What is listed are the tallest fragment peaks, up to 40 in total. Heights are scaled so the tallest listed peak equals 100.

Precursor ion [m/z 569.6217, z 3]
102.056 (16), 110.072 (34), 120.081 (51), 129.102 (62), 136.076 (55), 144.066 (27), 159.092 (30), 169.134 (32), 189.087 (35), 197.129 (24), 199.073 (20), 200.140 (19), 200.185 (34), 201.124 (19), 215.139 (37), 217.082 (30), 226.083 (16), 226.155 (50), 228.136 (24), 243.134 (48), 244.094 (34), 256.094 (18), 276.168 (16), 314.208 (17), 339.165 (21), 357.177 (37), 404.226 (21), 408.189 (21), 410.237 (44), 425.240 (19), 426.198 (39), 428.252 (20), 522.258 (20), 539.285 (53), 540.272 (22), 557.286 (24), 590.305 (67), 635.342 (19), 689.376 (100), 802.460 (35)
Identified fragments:
y2 +SR(me) 276.17
y3 +Q 404.23
y4 +W 590.31
y5 +V 689.38
y6 +I 802.46
b2 +DT 217.08
y7-H2O++ 428.25
b2-H2O 199.07
b3-H2O 256.09
a2 189.09
imm(Y) 136.08
imm(W) 159.09
Sequence: DTGSPVYNAIVWQSR(me)
Conf.: 0.40
Next best: anything else, 0.60

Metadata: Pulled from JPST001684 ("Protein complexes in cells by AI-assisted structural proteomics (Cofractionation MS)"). Source organism: Bacillus subtilis subsp. subtilis str. 168. Recorded for this sample: strain: 168. Enzymatic digestion was performed using trypsin. The data come from Q Exactive.